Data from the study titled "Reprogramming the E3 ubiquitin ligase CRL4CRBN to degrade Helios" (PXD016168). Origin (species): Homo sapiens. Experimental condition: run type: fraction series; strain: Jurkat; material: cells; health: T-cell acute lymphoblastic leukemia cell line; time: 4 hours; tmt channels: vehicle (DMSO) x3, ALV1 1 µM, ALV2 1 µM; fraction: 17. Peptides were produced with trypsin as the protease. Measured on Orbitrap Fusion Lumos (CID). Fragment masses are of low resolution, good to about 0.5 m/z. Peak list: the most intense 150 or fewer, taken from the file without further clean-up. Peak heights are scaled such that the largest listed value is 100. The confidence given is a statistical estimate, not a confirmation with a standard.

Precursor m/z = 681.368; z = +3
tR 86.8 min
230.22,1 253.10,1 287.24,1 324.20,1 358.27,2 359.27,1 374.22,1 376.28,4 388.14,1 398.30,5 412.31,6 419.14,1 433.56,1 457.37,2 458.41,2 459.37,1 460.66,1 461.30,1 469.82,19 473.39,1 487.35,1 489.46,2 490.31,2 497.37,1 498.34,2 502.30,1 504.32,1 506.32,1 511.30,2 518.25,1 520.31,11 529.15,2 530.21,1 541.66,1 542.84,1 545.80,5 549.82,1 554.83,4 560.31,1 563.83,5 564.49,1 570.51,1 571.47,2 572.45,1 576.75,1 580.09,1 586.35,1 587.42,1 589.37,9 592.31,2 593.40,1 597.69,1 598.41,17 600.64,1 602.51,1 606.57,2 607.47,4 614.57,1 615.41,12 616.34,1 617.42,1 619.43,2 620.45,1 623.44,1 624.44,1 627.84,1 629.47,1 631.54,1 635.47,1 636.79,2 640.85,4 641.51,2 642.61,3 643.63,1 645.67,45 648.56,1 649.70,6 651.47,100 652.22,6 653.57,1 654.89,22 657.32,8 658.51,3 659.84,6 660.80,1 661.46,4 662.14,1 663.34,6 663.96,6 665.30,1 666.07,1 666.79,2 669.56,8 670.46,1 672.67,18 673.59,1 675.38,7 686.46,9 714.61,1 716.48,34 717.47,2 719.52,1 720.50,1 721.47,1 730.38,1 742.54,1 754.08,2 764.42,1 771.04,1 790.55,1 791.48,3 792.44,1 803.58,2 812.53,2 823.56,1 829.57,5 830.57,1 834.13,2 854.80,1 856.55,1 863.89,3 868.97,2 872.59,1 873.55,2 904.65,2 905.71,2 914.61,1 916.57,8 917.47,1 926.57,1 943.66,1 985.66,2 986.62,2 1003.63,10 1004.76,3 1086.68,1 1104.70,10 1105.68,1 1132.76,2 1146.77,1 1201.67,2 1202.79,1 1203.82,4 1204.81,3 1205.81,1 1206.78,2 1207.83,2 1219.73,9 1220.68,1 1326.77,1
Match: [TMT6plex]-GSLQAHDTSSLPTVIMR
Estimated probability: 0.99
Chemical formula: C84[13C]4H149N24[15N]O28S
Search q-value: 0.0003
From protein: A-kinase anchor protein 13 (AKAP13, Q12802)
Protein positions: 1848-1864
Protein's organism: Homo sapiens
Residues the ladder does not order: G1-Q4, T13-R17
Interpreted peaks:
619.43: y_5
716.48: y_6
829.57: y_7
916.57: y_8
1003.63: y_9
1104.70: y_10
1219.73: y_11
615.41: b_4
686.46: b_5
412.31: b_6(2+)
469.82: b_7(2+)
520.31: b_8(2+)
563.83: b_9(2+)
607.47: b_10(2+)
663.96: b_11(2+)
511.30: b_8-H2O(2+)
554.83: b_9-H2O(2+)
654.89: b_11-H2O(2+)
803.58: b_14-H2O(2+)
598.41: b_4-NH3 or b_10-H2O(2+)
616.34: b_4 iso1
620.45: y_5 iso1
717.47: y_6 iso1
830.57: y_7 iso1
917.47: y_8 iso1
1004.76: y_9 iso1
1105.68: y_10 iso1
1220.68: y_11 iso1